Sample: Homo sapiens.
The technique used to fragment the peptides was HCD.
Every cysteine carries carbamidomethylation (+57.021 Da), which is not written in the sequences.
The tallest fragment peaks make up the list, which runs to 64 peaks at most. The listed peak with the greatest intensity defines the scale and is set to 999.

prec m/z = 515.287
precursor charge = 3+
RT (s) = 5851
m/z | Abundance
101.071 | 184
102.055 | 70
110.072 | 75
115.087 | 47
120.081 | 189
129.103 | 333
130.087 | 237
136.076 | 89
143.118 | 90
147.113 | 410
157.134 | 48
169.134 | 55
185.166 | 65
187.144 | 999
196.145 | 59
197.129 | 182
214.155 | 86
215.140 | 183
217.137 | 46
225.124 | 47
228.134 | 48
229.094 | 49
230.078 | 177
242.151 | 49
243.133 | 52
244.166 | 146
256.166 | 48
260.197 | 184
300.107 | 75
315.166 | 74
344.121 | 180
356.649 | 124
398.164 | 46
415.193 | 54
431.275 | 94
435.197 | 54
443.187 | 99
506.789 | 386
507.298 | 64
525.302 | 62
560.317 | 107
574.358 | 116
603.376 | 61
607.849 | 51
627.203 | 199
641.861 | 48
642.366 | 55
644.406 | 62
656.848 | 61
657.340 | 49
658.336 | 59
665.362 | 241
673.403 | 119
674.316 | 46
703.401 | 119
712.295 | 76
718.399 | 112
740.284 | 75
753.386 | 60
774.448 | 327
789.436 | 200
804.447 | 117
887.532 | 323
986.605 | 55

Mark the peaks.
147.113 -> y1 +K, 431.275 -> y3 +QR, 560.317 -> y4 +E, 673.403 -> y5 +L, 774.448 -> y6 +T, 887.532 -> y7 +L, 986.605 -> y8 +V, 607.849 -> y10++ +NN, 665.362 -> y11++ +D, 215.140 -> b2 +TL, 129.103 -> y1-H2O, 130.087 -> y1-NH3, 656.848 -> y11-NH3++, 197.129 -> b2-H2O, 753.386 -> b7-NH3, 187.144 -> a2, 225.124 -> int LE-H2O, 229.094 -> int NN, 230.078 -> int DN, 243.133 -> int LE, 344.121 -> int DNN, 443.187 -> int DNNV, 101.071 -> Q immonium, 102.055 -> E immonium

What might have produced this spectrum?
TLDNNVLTLEQRK (confidence 0.99)

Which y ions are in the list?
y1, y3, y4, y5, y6, y7, y8, y10 and y11.